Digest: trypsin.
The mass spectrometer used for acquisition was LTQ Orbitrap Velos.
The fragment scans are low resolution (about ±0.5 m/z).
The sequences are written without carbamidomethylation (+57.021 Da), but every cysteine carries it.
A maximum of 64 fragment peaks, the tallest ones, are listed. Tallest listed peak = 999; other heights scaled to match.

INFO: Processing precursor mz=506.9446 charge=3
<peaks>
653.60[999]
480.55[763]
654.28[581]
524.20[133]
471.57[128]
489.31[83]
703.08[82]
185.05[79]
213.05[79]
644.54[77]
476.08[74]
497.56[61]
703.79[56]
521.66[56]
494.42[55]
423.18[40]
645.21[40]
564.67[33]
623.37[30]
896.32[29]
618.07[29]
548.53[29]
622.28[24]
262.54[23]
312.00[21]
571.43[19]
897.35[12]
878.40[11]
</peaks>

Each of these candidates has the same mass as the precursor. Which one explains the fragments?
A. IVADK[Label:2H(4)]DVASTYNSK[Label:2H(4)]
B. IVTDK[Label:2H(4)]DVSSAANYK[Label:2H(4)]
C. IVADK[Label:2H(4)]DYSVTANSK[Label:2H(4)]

C
The number of matched b and y ions is 5 for A, 3 for B and 12 for C.

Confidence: 0.99
Peaks accounted for: a2 at 185.05, b2 at 213.05, y5 2+ at 262.54, y4 at 423.18, b9-H2O 2+ at 489.31, y5 at 524.20, y6 at 623.37, y12 2+ at 653.60, y13 2+ at 703.08, b8-H2O at 878.40, b8 at 896.32, b8 iso1 at 897.35